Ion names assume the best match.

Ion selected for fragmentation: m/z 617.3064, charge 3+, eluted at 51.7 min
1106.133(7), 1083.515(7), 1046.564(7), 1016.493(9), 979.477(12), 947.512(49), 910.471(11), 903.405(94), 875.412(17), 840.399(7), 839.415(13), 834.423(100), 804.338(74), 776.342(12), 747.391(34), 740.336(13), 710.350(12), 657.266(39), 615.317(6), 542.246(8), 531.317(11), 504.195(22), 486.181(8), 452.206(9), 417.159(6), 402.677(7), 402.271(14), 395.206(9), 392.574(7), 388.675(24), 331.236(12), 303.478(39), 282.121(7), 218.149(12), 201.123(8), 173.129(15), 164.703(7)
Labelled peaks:
218.149 → y(2)
331.236 → y(3)
402.271 → y(4)
531.317 → y(5)
747.391 → y(7)
834.423 → y(8)
947.512 → y(9)
1046.564 → y(10)
282.121 → b(3)
395.206 → b(4)
542.246 → b(5)
657.266 → b(6)
804.338 → b(7)
402.677 → b(7)(2+)
903.405 → b(8)
452.206 → b(8)(2+)
1016.493 → b(9)
201.123 → y(2)-NH3
740.336 → b(7)-CH4SO
776.342 → a(7)
875.412 → a(8)
Ranking: {"SGHIM[Oxidation]DFVISSEEAIAK": "firm, 99%"}
Molecular formula: C80H128N20O28S | Explained intensity: 73% | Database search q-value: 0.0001 | Precursor neutral mass: 1848.897 Da

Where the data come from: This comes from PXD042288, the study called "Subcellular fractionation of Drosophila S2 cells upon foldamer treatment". Taxonomy: Drosophila melanogaster. Sample details: material: cultured cells; medium: Schneider's Drosophila medium; time: 48 h. The protein sample was treated with trypsin for digestion. Mass spectrometer Q Exactive HF, fragmentation HCD.